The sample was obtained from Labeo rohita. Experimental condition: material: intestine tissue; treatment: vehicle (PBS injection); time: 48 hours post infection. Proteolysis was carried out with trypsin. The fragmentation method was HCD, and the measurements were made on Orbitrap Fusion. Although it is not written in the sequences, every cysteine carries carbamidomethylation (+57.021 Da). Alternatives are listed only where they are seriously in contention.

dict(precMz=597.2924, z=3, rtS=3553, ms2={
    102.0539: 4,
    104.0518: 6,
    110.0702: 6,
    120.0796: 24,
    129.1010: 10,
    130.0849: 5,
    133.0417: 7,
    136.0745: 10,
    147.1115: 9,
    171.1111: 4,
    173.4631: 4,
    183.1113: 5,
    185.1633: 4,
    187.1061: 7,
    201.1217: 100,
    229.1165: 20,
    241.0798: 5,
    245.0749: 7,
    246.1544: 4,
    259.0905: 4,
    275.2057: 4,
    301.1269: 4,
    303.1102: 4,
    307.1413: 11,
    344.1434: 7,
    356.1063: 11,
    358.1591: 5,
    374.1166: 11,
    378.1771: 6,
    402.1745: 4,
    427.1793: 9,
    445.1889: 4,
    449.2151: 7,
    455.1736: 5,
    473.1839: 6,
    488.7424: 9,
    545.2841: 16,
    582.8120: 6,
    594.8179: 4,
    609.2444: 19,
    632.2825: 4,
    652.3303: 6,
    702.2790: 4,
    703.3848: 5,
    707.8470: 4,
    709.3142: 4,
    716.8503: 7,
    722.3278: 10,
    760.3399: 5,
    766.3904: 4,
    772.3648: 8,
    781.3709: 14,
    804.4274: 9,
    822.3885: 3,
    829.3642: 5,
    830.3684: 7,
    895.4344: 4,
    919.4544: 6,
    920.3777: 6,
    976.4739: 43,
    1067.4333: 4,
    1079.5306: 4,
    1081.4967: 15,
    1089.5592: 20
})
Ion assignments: y1 = 147.1115; y2 = 275.2057; y6 = 703.3848; y7 = 804.4274; y8 = 919.4544; y9 = 976.4739; y9^2 = 488.7424; y10 = 1089.5592; y10^2 = 545.2841; y11^2 = 594.8179; y12^2 = 652.3303; y13^2 = 716.8503; y14^2 = 781.3709; b2 = 229.1165; b3 = 358.1591; y1-H2O = 129.1010; y1-NH3 = 130.0849; y13-H2O^2 = 707.8470; y14-H2O^2 = 772.3648; a2 = 201.1217; internal IG = 171.1111; internal EE-H2O = 241.0798; internal ED = 245.0749; internal EE = 259.0905; internal EDV = 344.1434; internal EED-H2O = 356.1063; internal EED = 374.1166; internal EEDV = 473.1839; imm E = 102.0539; imm H = 110.0702; imm F = 120.0796
Likeliest peptide: DLEEDVIGDTSGHFKK
Chance of being right: 99%
PTMs: none
Molecular formula: C77H120N20O29
Backbone bonds with an ion: 11 of 15
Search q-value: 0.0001
Measured neutral mass: 1788.855 Da
Likely interfering peptide: MTYHVQCFLCAACK, 3+, precursor 596.93. Ions: y2 = 307.1413; y3 = 378.1771; y4 = 449.2151; y5 = 609.2444; b5 = 632.2825; y6 = 722.3278; b6 = 760.3399; b8 = 1067.4333